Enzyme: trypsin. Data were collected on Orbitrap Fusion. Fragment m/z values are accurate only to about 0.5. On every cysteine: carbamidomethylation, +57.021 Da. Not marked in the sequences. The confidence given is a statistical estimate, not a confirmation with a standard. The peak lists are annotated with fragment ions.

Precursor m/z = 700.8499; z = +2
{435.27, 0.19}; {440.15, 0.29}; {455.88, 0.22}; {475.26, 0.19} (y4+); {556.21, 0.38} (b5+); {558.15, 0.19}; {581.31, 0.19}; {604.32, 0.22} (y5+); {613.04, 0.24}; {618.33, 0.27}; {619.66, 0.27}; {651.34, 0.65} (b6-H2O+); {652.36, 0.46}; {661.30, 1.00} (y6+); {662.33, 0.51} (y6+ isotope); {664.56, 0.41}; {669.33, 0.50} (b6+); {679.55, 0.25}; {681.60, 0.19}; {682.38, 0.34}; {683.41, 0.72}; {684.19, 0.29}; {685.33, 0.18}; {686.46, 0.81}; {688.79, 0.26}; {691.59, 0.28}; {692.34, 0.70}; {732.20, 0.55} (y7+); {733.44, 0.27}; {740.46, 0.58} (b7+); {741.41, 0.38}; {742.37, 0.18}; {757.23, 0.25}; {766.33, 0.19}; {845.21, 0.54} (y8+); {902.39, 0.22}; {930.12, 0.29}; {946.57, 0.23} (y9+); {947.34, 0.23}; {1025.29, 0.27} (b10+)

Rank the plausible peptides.
(-17.03)-QETLTLAGEVNDK [high, 99%]